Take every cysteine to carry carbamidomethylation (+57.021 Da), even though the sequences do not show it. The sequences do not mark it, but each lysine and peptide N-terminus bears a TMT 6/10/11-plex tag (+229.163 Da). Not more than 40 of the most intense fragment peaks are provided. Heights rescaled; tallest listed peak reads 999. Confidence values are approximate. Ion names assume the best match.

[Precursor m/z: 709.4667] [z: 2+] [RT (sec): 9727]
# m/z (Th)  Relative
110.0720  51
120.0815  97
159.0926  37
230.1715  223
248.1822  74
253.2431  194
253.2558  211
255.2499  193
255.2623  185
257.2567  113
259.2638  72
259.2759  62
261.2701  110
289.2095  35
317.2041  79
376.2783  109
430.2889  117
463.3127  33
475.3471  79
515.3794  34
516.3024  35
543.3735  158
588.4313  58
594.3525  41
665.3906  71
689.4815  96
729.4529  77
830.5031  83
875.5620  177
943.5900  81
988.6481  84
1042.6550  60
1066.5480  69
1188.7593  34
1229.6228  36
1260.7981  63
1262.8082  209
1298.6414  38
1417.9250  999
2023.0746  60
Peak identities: y1 376.2783 | y2 475.3471 | y3 588.4313 | y4 689.4815 | y5 875.5620 | y6 988.6481 | b1 317.2041 | b2 430.2889 | b3 543.3735 | b4 729.4529 | b5 830.5031 | b6 943.5900 | b7 1042.6550 | a1 289.2095 | a3 515.3794 | prec 1417.9250 | Imm-W 159.0926 | whole tag 230.1715
Sequences that fit: {"SLIWTLVK": "99%"}
Mods: only the fixed ones
Molecular formula: C63[13C]8H118N12[15N]2O15
Precursor error: +5.5 ppm
Explained intensity: 56%
Bond coverage: 7 of 7
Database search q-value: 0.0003
Protein match: Oxysterol-binding protein-related protein 5/8 (MGAL_10B054301, A0A8B6D9D9)
Protein positions: 338-345
Precursor neutral mass: 1416.919 Da
Residues whose order the peaks leave open: none

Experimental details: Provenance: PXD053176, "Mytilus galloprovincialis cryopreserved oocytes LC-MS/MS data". This sample is of Mytilus galloprovincialis origin. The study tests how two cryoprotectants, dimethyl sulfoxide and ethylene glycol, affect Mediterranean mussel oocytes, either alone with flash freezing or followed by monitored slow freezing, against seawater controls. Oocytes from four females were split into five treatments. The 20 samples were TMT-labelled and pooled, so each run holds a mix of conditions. Conditions of this sample: material: oocytes; multiplexed conditions: seawater control, DMSO 1.5 M, ethylene glycol 1.5 M, each cryoprotectant with flash freezing or monitored slow freezing; fraction: 8. Protease: trypsin. For these measurements the instrument was LTQ Orbitrap Elite.